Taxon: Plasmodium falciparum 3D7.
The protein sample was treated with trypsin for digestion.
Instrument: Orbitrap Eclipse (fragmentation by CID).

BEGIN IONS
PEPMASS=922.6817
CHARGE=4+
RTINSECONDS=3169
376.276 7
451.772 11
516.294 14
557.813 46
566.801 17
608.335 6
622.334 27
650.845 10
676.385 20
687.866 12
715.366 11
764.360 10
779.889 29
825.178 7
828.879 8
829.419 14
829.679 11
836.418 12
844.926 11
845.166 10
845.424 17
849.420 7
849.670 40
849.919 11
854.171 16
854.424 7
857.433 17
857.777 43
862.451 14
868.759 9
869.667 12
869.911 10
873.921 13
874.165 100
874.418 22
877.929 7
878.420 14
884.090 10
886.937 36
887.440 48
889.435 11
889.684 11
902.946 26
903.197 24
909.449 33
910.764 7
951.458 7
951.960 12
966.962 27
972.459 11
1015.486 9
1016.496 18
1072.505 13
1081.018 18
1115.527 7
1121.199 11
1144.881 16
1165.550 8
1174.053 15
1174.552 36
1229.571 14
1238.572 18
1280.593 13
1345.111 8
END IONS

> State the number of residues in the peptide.
Residues: 26.

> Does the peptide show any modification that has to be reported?
Yes, the peptide carries a TMT 6/10/11-plex tag on the N-terminus, a TMT 6/10/11-plex tag on K2, phosphorylation on T6 and a TMT 6/10/11-plex tag on K26.

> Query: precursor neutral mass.
The neutral mass is 3686.698 Da, from (m/z − 1.00728) × 4.

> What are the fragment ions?
376.276	y1 +K[+229.1629]
676.385	y4 +GNE
862.451	y6 +GE
566.801	y8(2+) +RN
687.866	y10(2+) +IE
844.926	y13(2+) +QGE
909.449	y14(2+) +E
966.962	y15(2+) +D
1016.496	y16(2+) +V
1081.018	y17(2+) +E
1174.053	y19(2+) +GE
1238.572	y20(2+) +E
451.772	b4(2+)
516.294	b5(2+) +E
764.360	b9(2+)
828.879	b10(2+) +E
878.420	b11(2+) +V
845.424	y6-17
836.418	y13-17(2+)
1072.505	y17-17(2+)
557.813	b6-98(2+)
622.334	b7-98(2+)
650.845	b8-98(2+)
715.366	b9-98(2+)
779.889	b10-98(2+)
829.419	b11-98(2+)
886.937	b12-98(2+)
951.458	b13-98(2+)
1015.486	b14-98(2+)
887.440	b12-98(2+) iso1
951.960	b13-98(2+) iso1
1174.552	y19(2+) iso1

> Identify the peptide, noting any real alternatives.
1. [+229.1629]-EK[+229.1629]GEET[+79.9663]EGEEVDEQGEIERNGEGNEK[+229.1629] - 98%

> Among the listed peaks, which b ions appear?
b4, b5, b9, b10 and b11.